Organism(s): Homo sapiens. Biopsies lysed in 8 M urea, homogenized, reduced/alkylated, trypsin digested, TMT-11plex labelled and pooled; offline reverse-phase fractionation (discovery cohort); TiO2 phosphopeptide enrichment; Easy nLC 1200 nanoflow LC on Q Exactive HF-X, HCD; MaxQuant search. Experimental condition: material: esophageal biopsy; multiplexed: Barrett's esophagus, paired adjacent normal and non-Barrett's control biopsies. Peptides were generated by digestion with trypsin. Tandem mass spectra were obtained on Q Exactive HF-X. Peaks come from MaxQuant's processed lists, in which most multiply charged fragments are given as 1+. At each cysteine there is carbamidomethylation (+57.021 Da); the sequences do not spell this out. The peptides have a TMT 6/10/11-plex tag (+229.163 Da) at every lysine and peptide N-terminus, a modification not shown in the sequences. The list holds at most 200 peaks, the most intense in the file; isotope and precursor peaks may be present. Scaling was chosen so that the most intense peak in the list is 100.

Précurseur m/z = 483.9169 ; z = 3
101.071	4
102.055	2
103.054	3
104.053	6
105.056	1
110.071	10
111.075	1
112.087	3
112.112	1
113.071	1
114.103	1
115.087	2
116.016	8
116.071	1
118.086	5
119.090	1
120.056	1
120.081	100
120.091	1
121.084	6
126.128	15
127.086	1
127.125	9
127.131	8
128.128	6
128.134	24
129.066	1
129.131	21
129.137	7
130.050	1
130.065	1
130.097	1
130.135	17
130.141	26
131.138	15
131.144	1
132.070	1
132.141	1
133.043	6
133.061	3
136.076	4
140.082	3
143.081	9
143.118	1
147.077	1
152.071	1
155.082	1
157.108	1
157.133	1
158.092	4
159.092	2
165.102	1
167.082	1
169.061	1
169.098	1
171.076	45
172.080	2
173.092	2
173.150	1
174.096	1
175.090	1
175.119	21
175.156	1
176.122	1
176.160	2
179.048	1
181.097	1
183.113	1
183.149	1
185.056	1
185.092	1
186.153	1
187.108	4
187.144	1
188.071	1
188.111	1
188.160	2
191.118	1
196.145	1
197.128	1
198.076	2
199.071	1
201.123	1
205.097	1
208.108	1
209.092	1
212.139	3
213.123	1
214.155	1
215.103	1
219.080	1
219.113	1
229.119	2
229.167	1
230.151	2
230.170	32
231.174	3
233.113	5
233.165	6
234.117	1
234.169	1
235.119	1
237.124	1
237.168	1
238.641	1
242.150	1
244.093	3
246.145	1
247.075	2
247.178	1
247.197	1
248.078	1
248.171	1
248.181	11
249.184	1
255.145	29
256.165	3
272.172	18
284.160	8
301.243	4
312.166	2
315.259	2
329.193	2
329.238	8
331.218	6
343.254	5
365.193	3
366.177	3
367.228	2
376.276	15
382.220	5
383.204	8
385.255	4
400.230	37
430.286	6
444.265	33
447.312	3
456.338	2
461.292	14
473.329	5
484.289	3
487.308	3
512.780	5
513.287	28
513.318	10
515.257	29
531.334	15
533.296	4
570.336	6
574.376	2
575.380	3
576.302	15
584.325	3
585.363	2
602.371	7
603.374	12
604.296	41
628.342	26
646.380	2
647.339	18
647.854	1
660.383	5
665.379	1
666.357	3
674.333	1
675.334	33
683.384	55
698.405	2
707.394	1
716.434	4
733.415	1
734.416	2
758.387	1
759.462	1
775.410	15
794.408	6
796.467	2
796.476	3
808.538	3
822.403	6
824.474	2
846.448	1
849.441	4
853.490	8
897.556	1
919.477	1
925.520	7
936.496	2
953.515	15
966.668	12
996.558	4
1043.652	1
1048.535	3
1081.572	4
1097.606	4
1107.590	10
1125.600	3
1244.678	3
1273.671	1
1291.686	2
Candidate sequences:
  VDCAFLDQPR	confident
Mass error: +0.3 ppm | Bonds covered: 9 of 9 | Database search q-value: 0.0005 | From protein: Potassium-transporting ATPase subunit beta (ATP4B, P51164) | Protein positions: 199-208 | Species: Homo sapiens | Precursor neutral mass: 1448.729 Da | Residues whose order the peaks leave open: none
Peak labels: [(101.071, "Q immonium"), (112.087, "R-NH3 immonium"), (120.081, "F immonium"), (121.084, "F immonium iso1"), (126.128, "tag reporter"), (127.125, "tag reporter"), (127.131, "tag reporter"), (128.128, "tag reporter"), (128.134, "tag reporter"), (129.131, "tag reporter"), (129.137, "tag reporter"), (130.135, "tag reporter"), (130.141, "tag reporter"), (131.138, "tag reporter"), (131.144, "tag reporter"), (132.141, "tag reporter iso1"), (133.043, "C(cam) immonium"), (157.108, "y1-H2O"), (158.092, "y1-NH3"), (175.119, "y1"), (176.122, "y1 iso1"), (191.118, "AF-CO internal"), (201.123, "LD-CO internal"), (219.113, "AF internal"), (229.119, "LD internal"), (230.170, "whole tag"), (231.174, "whole tag iso1"), (244.093, "DQ internal"), (255.145, "y2-NH3"), (272.172, "y2"), (301.243, "a1"), (329.238, "b1"), (382.220, "y3-H2O"), (383.204, "y3-NH3"), (400.230, "y3"), (444.265, "b2"), (515.257, "y4"), (576.302, "a3"), (604.296, "b3"), (628.342, "y5"), (647.339, "a4"), (675.334, "b4"), (758.387, "y6-NH3"), (775.410, "y6"), (794.408, "a5"), (822.403, "b5"), (846.448, "y7")]